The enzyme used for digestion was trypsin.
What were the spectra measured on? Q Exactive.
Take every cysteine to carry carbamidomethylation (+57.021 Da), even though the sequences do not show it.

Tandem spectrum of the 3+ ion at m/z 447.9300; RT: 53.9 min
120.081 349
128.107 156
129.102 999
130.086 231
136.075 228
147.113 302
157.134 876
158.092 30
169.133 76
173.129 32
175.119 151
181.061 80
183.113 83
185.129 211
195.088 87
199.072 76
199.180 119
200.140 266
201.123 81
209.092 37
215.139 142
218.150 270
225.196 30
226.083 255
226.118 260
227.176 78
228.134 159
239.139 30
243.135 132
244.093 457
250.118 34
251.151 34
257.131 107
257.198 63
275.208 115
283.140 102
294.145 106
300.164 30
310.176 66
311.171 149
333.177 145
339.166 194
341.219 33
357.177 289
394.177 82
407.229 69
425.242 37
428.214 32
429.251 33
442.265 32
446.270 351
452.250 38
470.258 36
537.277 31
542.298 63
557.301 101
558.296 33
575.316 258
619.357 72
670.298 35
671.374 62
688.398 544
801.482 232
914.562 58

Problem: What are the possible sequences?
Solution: {"ALENLILEGNKK": "99%"}

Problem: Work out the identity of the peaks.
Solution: 147.11 = y1, 275.21 = y2, 446.27 = y4, 575.32 = y5, 688.40 = y6, 801.48 = y7, 914.56 = y8, 185.13 = b2, 428.21 = b4, 129.10 = y1-H2O, 130.09 = y1-NH3, 257.20 = y2-H2O, 557.30 = y5-H2O, 671.37 = y6-NH3, 157.13 = a2, 339.17 = int. LEN-H2O, 341.22 = int. NLI, 357.18 = int. LEN, 470.26 = int. LENL

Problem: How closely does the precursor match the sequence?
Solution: The error is +1.3 ppm relative to the theoretical m/z of 447.9294.

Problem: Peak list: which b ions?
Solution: b2 and b4.

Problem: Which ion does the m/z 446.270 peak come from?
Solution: Ion y4 is the peak at m/z 446.270: the last 4 residues (GNKK), charge 1+.

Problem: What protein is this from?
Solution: Lipoprotein, putative (TDE_1110, Q73NP2), residues 172 to 183.